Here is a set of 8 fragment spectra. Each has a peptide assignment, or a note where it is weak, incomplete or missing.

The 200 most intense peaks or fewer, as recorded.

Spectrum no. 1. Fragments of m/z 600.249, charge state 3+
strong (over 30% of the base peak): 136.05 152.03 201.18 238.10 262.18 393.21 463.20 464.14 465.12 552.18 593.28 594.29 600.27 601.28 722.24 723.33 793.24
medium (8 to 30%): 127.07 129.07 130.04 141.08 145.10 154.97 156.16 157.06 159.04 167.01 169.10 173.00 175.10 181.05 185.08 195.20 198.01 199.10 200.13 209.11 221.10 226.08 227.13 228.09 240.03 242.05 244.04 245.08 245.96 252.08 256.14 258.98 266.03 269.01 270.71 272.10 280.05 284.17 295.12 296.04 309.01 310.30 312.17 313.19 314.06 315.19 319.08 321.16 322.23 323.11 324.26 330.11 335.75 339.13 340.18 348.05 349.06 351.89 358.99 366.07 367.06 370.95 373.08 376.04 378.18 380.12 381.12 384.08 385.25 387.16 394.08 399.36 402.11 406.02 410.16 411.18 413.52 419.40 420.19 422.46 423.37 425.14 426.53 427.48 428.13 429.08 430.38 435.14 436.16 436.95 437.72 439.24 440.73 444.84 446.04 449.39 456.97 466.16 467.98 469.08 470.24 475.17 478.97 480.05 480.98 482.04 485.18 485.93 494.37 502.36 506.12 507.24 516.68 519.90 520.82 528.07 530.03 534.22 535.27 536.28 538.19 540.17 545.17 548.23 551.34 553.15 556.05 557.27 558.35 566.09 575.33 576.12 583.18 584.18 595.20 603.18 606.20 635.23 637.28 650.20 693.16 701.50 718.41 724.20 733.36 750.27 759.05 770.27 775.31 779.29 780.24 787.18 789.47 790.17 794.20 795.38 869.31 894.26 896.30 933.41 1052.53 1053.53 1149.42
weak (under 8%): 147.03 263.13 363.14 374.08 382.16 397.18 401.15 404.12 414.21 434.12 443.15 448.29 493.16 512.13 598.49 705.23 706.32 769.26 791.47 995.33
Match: ENAS(ph)PAPGTTAEEAMSR
Certainty: 90%
Other possibilities: ENASPAPGT(ph)TAEEAMSR (5%)
Positional isomers that this scan does not fully resolve.
PTMs: phosphorylation on S4
From protein: Large proline-rich protein BAG6 (Bag6, Q9Z1R2)
Measured neutral mass: 1797.725 Da
Matched peaks, taking the likeliest candidate: 175.10 y1, 262.18 y2, 393.21 y3, 464.14 y4, 593.28 y5, 722.24 y6, 793.24 y7, 397.18 y7++, 995.33 y9, 1052.53 y10, 1149.42 y11, 244.04 b2, 315.19 b3, 650.20 b6, 705.23 y6-NH3, 552.18 b6-H3PO4, 404.12 b9-H3PO4++, 575.33 y11++ or y5-H2O, 394.08 y3 isotope, 465.12 y4 isotope, 553.15 b6-H3PO4 isotope, 594.29 y5 isotope, 723.33 y6 isotope, 794.20 y7 isotope

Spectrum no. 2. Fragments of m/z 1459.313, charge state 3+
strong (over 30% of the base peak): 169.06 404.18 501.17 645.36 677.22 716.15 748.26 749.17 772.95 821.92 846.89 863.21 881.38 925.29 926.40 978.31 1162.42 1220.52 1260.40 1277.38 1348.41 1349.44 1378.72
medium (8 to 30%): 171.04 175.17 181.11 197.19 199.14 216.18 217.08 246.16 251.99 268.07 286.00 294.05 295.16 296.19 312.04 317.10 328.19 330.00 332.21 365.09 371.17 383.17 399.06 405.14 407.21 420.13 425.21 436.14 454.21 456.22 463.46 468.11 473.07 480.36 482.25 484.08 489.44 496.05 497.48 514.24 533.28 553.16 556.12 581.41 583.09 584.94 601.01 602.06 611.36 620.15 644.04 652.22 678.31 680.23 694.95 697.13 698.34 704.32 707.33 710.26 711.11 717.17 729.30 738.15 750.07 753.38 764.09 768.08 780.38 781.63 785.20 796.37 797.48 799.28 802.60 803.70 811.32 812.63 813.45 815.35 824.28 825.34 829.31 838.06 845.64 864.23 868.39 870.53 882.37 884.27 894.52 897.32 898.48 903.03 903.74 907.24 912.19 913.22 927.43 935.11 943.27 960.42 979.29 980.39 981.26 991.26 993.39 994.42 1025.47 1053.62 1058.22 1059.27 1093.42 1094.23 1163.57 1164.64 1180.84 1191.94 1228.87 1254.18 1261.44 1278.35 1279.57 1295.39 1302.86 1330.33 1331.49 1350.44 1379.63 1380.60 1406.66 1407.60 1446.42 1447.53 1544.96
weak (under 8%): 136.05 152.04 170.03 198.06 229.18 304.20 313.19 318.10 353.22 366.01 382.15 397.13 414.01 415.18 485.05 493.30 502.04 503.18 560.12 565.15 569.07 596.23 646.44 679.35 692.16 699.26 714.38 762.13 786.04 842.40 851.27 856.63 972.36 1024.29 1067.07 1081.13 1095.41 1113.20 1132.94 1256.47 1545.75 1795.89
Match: SQERPPETPPTSVSESLPTLSDSDPVPVADS(ph)DDDAGSESAAR
Certainty: 60%
Other possibilities: SQERPPETPPTSVS(ph)ESLPTLSDSDPVPVADSDDDAGSESAAR (10%); SQERPPETPPTS(ph)VSESLPTLSDSDPVPVADSDDDAGSESAAR (10%); SQERPPETPPTSVSES(ph)LPTLSDSDPVPVADSDDDAGSESAAR (5%)
Positional isomers that this scan does not fully resolve.
From protein: Microtubule-associated protein 1S (Map1s, Q8C052)
Measured neutral mass: 4374.917 Da
Matched peaks, taking the likeliest candidate: 175.17 y1, 246.16 y2, 317.10 y3, 404.18 y4, 533.28 y5, 620.15 y6, 677.22 y7, 748.26 y8, 863.21 y9, 978.31 y10, 1093.42 y11, 1260.40 y12, 1446.42 y14, 821.92 y16++, 1228.87 y24++, 501.17 b4, 824.28 b7, 925.29 b8, 560.12 b10++, 1220.52 b11, 1406.66 b13, 1162.42 y12-H3PO4, 1348.41 y14-H3PO4, 1447.53 y15-H3PO4, 972.36 y20-H3PO4++, 484.08 b4-NH3, 897.32 a8, 994.42 a9, 1277.38 y13-H3PO4 or y25++, 405.14 y4 isotope, 485.05 b4-NH3 isotope, 502.04 b4 isotope, 678.31 y7 isotope, 749.17 y8 isotope, 864.23 y9 isotope, 926.40 b8 isotope, 979.29 y10 isotope, 1094.23 y11 isotope, 1163.57 y12-H3PO4 isotope, 1261.44 y12 isotope, 1349.44 y14-H3PO4 isotope

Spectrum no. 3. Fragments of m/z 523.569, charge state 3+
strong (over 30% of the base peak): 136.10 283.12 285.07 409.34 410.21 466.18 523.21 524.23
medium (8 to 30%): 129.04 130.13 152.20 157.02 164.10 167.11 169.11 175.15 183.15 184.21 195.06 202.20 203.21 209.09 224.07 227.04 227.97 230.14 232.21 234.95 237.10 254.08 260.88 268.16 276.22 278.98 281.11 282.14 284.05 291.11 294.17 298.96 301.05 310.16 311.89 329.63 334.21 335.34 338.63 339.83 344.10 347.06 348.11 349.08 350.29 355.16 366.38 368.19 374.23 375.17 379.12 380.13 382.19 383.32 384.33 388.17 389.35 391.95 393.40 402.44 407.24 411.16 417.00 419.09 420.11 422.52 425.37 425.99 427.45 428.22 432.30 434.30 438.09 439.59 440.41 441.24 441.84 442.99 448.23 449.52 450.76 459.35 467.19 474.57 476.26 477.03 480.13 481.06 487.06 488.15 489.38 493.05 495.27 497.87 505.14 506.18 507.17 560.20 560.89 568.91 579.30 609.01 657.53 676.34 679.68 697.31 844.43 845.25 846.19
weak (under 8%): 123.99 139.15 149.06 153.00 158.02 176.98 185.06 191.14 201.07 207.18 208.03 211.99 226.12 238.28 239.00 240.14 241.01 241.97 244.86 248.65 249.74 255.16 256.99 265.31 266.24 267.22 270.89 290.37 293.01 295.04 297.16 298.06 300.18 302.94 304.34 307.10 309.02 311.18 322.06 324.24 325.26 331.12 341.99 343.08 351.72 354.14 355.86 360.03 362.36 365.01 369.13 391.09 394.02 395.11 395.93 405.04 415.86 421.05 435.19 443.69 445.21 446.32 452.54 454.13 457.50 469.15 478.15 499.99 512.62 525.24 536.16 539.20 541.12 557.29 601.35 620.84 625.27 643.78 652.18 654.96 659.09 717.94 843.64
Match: no reliable match
Measured neutral mass: 1567.685 Da

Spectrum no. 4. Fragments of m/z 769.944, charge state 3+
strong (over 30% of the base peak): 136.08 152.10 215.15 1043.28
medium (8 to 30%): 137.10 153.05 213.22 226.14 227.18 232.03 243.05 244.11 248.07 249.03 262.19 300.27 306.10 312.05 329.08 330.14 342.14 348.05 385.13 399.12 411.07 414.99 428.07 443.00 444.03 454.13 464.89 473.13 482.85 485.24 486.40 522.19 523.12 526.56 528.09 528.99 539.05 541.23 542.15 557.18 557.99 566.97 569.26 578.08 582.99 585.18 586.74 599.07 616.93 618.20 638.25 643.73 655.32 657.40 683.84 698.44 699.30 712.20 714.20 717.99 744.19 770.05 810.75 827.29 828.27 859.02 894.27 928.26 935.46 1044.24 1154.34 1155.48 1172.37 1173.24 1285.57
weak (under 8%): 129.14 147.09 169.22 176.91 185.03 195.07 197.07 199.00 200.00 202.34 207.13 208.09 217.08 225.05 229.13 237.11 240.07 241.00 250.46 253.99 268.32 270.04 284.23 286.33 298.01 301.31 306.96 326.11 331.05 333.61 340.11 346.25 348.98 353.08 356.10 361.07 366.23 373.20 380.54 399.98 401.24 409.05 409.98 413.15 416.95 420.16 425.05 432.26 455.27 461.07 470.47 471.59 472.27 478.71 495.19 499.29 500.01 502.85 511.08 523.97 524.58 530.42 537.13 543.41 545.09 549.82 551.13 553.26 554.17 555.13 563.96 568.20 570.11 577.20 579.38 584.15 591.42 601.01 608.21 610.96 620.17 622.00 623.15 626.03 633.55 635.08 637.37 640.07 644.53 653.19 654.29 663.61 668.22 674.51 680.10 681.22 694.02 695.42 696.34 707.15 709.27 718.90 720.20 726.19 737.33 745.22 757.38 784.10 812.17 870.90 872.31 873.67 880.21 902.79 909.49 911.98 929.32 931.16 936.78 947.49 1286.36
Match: LEGDS(ph)DDLLEDS(ph)DSEEHSR
Certainty: 98%
Other possibilities: nothing close
PTMs: phosphorylation on S5 and phosphorylation on S12
From protein: Dual E2 ubiquitin-conjugating enzyme/E3 ubiquitin-protein ligase BIRC6 (Birc6, O88738)
Measured neutral mass: 2306.810 Da
Matched peaks: 262.19 y2, 399.12 y3, 528.09 y4, 657.40 y5, 744.19 y6, 243.05 b2, 414.99 b4, 812.17 b7, 928.26 y8-H3PO4, 1043.28 y9-H3PO4, 1172.37 y10-H3PO4, 599.07 b6-H3PO4, 714.20 b7-H3PO4, 827.29 b8-H3PO4, 215.15 a2, 300.27 b3 or b6-H3PO4++, 399.98 y3 isotope, 745.22 y6 isotope, 929.32 y8-H3PO4 isotope, 1044.24 y9-H3PO4 isotope, 1173.24 y10-H3PO4 isotope

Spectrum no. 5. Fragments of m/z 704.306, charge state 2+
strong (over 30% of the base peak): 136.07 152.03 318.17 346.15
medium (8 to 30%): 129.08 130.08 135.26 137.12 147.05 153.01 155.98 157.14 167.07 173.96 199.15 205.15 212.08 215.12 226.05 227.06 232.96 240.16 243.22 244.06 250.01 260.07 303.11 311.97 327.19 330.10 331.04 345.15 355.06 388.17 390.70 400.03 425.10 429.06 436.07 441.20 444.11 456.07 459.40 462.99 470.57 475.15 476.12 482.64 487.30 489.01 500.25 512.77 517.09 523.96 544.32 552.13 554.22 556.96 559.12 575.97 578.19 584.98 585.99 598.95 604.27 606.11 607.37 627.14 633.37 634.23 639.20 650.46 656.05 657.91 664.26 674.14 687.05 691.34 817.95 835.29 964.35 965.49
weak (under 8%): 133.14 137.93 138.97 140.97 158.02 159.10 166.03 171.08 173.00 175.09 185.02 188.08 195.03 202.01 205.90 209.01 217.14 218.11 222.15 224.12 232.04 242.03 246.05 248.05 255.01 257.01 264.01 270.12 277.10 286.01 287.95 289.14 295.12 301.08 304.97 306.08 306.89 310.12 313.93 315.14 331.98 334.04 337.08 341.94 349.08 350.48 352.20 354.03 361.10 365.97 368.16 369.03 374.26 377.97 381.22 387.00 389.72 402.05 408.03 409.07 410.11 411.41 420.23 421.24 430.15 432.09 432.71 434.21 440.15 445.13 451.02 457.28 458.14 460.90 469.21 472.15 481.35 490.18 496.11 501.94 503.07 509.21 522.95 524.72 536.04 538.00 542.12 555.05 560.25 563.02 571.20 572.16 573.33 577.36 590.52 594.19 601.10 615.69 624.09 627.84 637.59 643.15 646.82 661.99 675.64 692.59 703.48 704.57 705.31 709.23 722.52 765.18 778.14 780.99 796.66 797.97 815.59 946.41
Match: S(ph)YLEGSSDTQLK
Certainty: 95%
Other possibilities: nothing close
PTMs: phosphorylation on S1
From protein: Probable ATP-dependent RNA helicase DDX20 (Ddx20, Q9JJY4)
Measured neutral mass: 1406.597 Da
Matched peaks: 147.05 y1, 260.07 y2, 388.17 y3, 604.27 y5, 691.34 y6, 835.29 y8, 964.35 y9, 331.04 b2, 444.11 b3, 129.08 y1-H2O, 946.41 y9-H2O, 232.96 b2-H3PO4, 346.15 b3-H3PO4, 475.15 b4-H3PO4, 303.11 a2, 136.07 imm(Y), 965.49 y9 isotope

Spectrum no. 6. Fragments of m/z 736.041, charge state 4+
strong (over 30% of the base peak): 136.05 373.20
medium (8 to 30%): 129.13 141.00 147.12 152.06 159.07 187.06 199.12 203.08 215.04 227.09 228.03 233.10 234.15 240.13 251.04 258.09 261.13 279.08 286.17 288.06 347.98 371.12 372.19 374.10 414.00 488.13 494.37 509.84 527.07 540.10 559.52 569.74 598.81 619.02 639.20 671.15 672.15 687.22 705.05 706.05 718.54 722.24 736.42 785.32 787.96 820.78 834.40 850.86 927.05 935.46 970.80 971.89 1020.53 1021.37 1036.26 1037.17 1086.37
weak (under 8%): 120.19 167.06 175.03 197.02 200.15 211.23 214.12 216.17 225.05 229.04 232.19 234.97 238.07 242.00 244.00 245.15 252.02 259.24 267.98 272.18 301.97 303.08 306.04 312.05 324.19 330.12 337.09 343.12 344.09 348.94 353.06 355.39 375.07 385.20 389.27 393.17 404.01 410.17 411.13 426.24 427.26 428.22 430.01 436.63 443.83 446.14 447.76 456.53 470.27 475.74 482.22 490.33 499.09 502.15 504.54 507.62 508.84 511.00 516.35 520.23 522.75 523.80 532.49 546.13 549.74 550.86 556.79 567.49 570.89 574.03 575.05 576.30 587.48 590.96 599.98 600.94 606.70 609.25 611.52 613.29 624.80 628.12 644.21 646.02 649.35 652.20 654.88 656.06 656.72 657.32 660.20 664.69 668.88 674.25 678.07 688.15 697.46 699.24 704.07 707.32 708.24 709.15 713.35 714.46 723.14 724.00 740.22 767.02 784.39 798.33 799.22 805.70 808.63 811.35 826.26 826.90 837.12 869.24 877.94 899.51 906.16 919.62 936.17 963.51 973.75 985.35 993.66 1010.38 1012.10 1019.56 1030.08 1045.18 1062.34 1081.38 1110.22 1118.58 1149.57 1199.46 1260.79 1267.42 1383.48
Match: no peptide assigned
Measured neutral mass: 2940.135 Da

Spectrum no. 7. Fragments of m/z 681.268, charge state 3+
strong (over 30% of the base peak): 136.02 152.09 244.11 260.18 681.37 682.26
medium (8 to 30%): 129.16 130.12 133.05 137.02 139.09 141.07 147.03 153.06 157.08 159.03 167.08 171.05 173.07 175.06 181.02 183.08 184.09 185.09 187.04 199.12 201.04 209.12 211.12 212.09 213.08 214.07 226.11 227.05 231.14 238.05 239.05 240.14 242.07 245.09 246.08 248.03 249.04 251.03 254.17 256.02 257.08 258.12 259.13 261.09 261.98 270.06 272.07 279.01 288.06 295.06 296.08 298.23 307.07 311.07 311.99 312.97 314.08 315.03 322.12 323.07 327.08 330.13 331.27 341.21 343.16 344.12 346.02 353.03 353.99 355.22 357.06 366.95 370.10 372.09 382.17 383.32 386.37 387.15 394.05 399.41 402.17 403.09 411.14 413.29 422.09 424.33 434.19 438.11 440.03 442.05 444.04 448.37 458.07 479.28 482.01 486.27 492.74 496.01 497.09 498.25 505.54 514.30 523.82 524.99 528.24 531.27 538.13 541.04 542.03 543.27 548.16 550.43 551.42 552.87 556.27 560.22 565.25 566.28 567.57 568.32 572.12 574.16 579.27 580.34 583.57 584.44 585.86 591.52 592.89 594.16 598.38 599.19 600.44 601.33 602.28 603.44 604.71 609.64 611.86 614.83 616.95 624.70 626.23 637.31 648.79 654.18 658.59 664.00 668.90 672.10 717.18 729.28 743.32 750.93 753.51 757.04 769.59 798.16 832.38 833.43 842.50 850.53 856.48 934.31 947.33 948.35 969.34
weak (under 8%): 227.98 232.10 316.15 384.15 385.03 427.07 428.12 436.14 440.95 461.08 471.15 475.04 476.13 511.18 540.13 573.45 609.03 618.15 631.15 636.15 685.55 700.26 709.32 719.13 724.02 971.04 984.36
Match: DQQPS(ph)GSEGEDDDAEAALK
Certainty: 55%
Other possibilities: DQQPSGS(ph)EGEDDDAEAALK (45%)
Positional isomers that this scan does not fully resolve.
From protein: THUMP domain-containing protein 1 (Thumpd1, Q99J36)
Measured neutral mass: 2040.782 Da
Matched peaks, taking the likeliest candidate: 147.03 y1, 260.18 y2, 331.27 y3, 402.17 y4, 531.27 y5, 602.28 y6, 832.38 y8, 947.33 y9, 244.11 b2, 372.09 b3, 636.15 b5, 700.26 y7-NH3, 538.13 b5-H3PO4, 344.12 a3, 603.44 y6 isotope, 833.43 y8 isotope

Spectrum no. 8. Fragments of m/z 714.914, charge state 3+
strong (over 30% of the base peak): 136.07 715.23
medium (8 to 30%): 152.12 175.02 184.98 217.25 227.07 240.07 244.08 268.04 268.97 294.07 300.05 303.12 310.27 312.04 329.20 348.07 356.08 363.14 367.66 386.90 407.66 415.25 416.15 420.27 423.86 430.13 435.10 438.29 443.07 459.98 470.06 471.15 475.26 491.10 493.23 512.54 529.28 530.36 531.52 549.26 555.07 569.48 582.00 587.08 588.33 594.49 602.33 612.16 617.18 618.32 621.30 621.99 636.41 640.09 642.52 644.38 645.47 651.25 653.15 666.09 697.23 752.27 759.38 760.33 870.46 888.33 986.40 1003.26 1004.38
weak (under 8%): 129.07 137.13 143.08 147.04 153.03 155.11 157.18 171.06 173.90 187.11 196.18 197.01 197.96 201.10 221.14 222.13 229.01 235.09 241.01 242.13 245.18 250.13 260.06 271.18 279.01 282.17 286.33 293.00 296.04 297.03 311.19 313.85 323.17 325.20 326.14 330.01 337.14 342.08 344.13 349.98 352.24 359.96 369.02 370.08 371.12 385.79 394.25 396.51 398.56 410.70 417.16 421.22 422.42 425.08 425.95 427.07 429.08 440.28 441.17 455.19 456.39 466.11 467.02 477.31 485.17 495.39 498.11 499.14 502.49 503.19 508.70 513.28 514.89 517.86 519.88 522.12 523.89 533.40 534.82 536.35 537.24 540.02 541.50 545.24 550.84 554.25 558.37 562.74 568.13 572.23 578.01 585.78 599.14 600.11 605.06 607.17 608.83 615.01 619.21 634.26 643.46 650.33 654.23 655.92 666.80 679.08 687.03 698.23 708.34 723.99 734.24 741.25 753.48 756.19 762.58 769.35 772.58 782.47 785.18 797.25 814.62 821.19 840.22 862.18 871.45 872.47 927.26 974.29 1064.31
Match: TS(ph)SDDES(ph)EEDEDDLLQR
Certainty: 35%
Other possibilities: TS(ph)S(ph)DDESEEDEDDLLQR (30%); T(ph)SSDDES(ph)EEDEDDLLQR (10%); T(ph)SS(ph)DDESEEDEDDLLQR (10%)
Positional isomers that this scan does not fully resolve.
From protein: U3 small nucleolar RNA-associated protein 18 homolog (Utp18, Q5SSI6)
Measured neutral mass: 2141.720 Da
Matched peaks, taking the likeliest candidate: 175.02 y1, 303.12 y2, 416.15 y3, 529.28 y4, 644.38 y5, 759.38 y6, 888.33 y7, 268.97 b2, 356.08 b3, 471.15 b4, 171.06 b2-H3PO4, 617.18 b6-H3PO4, 417.16 y3 isotope, 645.47 y5 isotope, 760.33 y6 isotope

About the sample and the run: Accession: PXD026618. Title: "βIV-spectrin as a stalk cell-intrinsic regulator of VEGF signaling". The biological source of the sample is Mus musculus. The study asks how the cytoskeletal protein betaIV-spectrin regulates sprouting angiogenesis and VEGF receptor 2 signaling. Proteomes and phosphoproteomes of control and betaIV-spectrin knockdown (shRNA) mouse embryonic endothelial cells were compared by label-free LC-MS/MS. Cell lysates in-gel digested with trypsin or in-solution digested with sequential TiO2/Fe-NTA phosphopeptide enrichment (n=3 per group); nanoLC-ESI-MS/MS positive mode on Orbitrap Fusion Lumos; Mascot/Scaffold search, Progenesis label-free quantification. The measurements were made on Orbitrap Fusion Lumos. Fragment m/z values are accurate only to about 0.5.